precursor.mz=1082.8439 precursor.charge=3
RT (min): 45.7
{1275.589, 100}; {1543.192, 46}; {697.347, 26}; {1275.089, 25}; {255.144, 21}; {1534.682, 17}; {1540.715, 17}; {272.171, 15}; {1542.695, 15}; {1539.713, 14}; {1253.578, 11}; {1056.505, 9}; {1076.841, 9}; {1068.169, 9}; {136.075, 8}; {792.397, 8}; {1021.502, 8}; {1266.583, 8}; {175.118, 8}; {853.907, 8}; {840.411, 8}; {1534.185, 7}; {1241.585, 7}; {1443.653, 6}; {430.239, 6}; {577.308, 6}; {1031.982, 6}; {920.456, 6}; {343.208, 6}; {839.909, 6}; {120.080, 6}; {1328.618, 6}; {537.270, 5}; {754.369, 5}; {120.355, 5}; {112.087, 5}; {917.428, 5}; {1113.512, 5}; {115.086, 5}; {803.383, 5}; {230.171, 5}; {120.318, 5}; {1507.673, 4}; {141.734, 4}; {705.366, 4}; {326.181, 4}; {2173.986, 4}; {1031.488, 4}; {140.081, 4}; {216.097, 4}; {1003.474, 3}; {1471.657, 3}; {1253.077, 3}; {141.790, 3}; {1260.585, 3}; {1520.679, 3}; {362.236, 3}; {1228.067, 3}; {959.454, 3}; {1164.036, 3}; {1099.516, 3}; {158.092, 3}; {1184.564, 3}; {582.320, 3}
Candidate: [TMTpro]-GGYDGYRPSFSNTPN[Deamidated]SGYTQSQFSAPR
Assignment confidence: 75%
Alternatives: [TMTpro]-GGYDGYRPSFSNTPNSGYTQSQFSAPR picked at isotope +1 (20%)
A deamidated peptide is hard to tell from a heavier isotope of the unmodified one.
From protein: Caprin-1 (CAPRIN1, Q14444)
Neutral mass: 3245.510 Da
Matched peaks for the leading candidate: 112.087 = Imm-R-NH3, 120.080 = Imm-F, 136.075 = Imm-Y, 158.092 = y1-NH3, 175.118 = y1, 216.097 = int NT, 255.144 = y2-NH3, 272.171 = y2, 326.181 = y3-NH3, 343.208 = y3, 362.236 = b1, 430.239 = y4, 537.270 = b7^2, 577.308 = y5, 582.320 = b3, 697.347 = b4, 705.366 = y6, 754.369 = b5, 792.397 = y7, 803.383 = b12^2, 853.907 = b13^2, 917.428 = b6, 920.456 = y8, 1003.474 = b16^2, 1021.502 = y9, 1031.982 = b17^2, 1056.505 = b7-NH3, 1076.841 = precursor-H2O^3, 1113.512 = b18^2, 1164.036 = b19^2, 1184.564 = y10, 1228.067 = b20^2, 1241.585 = y11, 1266.583 = y23-H2O^2, 1275.589 = y23^2, 1328.618 = y12, 1443.653 = y13, 1540.715 = y14, 2173.986 = y20

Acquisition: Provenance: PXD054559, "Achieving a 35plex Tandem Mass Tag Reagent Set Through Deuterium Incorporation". Organism of origin: Homo sapiens. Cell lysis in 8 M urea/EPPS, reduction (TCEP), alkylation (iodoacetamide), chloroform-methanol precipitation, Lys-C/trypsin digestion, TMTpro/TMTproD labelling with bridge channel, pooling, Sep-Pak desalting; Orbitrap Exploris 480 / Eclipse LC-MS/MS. The protein sample was treated with trypsin for digestion. Frag. method: HCD.